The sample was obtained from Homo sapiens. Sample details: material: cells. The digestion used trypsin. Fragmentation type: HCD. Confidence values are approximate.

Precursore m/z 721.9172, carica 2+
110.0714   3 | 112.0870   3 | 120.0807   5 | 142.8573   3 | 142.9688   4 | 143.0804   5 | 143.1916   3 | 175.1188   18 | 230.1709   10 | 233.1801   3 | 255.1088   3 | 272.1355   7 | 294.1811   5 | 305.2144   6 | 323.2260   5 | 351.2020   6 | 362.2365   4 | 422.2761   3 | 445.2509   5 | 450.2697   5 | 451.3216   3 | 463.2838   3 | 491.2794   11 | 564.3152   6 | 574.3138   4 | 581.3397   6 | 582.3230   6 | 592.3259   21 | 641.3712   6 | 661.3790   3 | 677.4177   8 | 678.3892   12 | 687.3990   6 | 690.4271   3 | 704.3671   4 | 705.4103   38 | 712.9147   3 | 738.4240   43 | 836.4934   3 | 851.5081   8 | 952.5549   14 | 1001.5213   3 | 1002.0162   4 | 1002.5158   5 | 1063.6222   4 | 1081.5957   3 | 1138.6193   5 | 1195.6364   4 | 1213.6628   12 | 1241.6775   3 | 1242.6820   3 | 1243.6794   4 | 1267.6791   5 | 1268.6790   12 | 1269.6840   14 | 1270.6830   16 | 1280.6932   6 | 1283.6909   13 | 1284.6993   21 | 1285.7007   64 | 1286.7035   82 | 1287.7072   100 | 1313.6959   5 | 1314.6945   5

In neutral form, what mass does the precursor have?
The m/z less the proton mass (1.00728), all multiplied by 2, is 1441.820 Da.

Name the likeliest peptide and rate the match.
(tmtpro)-GETLPPVGVNR (99%)

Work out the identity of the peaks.
- imm R-NH3, 112.0870
- y1, 175.1188
- y2-NH3, 272.1355
- int(PPV), 294.1811
- intact tag, 305.2144
- int(PPVG), 351.2020
- b1, 362.2365
- y4, 445.2509
- int(PPVGV), 450.2697
- a2, 463.2838
- b2, 491.2794
- int(PPVGVN), 564.3152
- b3-H2O, 574.3138
- b3, 592.3259
- y6, 641.3712
- a4, 677.4177
- b4-H2O, 687.3990
- b4, 705.4103
- precursor-H2O++, 712.9147
- y7, 738.4240
- y8, 851.5081
- y9, 952.5549
- y10, 1081.5957

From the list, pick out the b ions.
b1, b2, b3 and b4.

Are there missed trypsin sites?
None were missed.